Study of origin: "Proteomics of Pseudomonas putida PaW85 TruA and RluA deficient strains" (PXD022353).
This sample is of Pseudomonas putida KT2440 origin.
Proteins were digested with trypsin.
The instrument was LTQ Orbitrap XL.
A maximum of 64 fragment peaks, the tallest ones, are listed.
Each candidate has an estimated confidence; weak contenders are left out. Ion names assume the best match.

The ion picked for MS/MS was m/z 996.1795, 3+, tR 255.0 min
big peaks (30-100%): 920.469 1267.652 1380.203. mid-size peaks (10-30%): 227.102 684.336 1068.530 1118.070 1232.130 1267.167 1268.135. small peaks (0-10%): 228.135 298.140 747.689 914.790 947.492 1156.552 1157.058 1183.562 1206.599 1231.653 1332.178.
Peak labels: 684.336 y6; 1068.530 y10; 1183.562 y11; 947.492 y18++; 1118.070 y21++; 1231.653 y23++; 1267.167 y24++; 1380.203 y26++; 920.469 y26+++; 228.135 b2; 227.102 int(PE); 298.140 int(PEA)
Rank 1: NIPEANLNNILDRVGAVDGDIVFFGADK
Chance of being right: 0.90
Molecular formula: C132H208N36O43; Theoretical neutral mass: 2985.5196 Da; Intensity explained: 74%; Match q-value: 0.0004; Residues whose order the peaks leave open: N1-I2, P3-E4, N6-L7, N8-I10, L11-V17, G19-V22, F23-K28